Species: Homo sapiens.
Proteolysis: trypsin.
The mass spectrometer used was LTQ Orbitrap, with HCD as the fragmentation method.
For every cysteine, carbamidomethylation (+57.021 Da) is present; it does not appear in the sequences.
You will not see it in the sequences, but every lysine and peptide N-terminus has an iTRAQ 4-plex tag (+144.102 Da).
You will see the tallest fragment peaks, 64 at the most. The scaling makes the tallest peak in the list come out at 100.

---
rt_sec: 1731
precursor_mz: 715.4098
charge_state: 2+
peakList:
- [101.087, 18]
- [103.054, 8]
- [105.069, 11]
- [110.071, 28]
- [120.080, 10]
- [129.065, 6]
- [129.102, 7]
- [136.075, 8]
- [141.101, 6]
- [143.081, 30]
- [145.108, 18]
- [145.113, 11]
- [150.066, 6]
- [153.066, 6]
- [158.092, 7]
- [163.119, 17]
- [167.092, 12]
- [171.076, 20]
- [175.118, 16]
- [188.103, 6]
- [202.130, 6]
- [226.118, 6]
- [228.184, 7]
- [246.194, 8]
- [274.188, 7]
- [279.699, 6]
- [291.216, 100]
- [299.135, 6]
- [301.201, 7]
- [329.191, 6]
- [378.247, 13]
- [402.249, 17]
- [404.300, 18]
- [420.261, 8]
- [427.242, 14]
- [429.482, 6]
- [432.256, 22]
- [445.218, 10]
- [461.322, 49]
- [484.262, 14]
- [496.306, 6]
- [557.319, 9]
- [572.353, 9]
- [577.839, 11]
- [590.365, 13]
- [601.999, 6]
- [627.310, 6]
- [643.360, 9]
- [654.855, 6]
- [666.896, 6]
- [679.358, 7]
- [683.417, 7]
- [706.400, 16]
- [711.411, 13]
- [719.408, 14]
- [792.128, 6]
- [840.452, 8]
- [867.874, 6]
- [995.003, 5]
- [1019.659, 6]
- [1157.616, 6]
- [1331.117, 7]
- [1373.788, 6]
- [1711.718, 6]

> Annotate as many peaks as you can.
y1+ +K 291.216, y2+ +L 404.300, y3+ +G 461.322, y4+ +E 590.365, y5+ +E 719.408, y6++ +K 496.306, y7++ +Y 577.839, b3+ +MYK 711.411, b4+ +E 840.452, y1-NH3+ 274.188, y4-H2O+ 572.353, a3+ 683.417, parent-H2O++ 706.400, imm Y 136.075, intact tag 145.108

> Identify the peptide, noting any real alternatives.
MYKEEGLK [0.99]

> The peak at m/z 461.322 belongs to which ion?
What appears at m/z 461.322 is y3+, namely the last 3 residues (GLK), charge 1+.